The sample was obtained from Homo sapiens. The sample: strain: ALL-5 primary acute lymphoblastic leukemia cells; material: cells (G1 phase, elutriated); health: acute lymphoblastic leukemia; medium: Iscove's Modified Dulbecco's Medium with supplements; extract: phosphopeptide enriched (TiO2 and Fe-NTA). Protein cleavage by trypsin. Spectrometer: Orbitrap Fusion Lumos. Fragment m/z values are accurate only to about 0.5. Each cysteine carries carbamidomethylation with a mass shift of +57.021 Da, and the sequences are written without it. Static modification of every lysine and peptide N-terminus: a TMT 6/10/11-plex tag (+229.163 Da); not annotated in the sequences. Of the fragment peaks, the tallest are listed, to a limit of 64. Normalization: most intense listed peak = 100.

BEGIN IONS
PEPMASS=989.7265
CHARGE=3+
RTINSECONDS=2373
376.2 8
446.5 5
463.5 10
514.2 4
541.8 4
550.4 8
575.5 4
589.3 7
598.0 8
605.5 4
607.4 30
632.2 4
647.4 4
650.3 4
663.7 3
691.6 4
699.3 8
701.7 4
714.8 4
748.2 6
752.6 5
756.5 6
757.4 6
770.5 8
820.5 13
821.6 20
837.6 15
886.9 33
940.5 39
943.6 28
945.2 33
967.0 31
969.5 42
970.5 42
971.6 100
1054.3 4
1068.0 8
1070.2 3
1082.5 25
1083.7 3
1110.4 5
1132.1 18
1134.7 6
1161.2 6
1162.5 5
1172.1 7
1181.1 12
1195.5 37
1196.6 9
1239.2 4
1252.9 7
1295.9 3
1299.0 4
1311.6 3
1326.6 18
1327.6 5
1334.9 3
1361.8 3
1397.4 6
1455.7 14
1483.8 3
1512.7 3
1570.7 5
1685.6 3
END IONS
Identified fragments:
y1	376.2
y2	463.5
y3	550.4
y4	607.4
y5	770.5
y10	1397.4
y10++	699.3
y11	1512.7
y12++	821.6
y13++	886.9
y14++	943.6
b6	820.5
b8	1082.5
b9	1195.5
b10	1326.6
b11	1455.7
b12	1570.7
b13	1685.6
b18++	1181.1
b20++	1252.9
y10-H3PO4++	650.3
b18-H3PO4++	1132.1
b18-H2O++	1172.1
b8 13C	1083.7
b10 13C	1327.6
Putative peptide: DSGSDEDFLMEDDDDS(ph)DYGSSK (firm)
Calculated monoisotopic mass: 2966.1578 Da
Explained intensity: 43%
Bonds covered: 12 of 21
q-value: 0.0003
Source protein: Nuclear ubiquitous casein and cyclin-dependent kinase substrate 1 (NUCKS1, Q9H1E3)
Observed mass: 2966.158 Da